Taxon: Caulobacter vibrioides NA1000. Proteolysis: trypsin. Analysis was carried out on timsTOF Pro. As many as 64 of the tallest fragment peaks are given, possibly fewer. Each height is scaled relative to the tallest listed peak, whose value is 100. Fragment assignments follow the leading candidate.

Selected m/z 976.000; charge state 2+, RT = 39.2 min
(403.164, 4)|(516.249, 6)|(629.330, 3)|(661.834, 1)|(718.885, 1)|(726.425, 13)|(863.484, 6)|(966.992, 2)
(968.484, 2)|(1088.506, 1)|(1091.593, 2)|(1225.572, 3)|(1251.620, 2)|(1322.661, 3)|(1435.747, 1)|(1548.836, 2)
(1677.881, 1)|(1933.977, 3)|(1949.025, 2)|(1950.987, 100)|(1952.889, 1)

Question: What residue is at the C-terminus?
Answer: R, that is, arginine.

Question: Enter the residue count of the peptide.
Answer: The peptide has 17 residues.

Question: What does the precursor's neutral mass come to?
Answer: With 1.00728 as the proton mass, (m/z − 1.00728) × 2 = 1949.985 Da.

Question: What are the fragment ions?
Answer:
| m/z | ion |
|---|---|
| 726.425 | y6+ |
| 863.484 | y7+ +H |
| 1091.593 | y9+ +DI |
| 1251.620 | y10+ +C(cam) |
| 1322.661 | y11+ +A |
| 661.834 | y11++ |
| 1435.747 | y12+ +I |
| 1548.836 | y13+ +I |
| 1677.881 | y14+ +E |
| 403.164 | b4+ |
| 516.249 | b5+ +I |
| 629.330 | b6+ +I |
| 1088.506 | b10+ |
| 1225.572 | b11+ +H |
| 966.992 | precursor-H2O++ |
| 1950.987 | precursor+ |

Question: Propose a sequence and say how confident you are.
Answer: AMAEIIAC(cam)DIHPLNNLR
Est. probability: 99%

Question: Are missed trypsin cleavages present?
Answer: None present.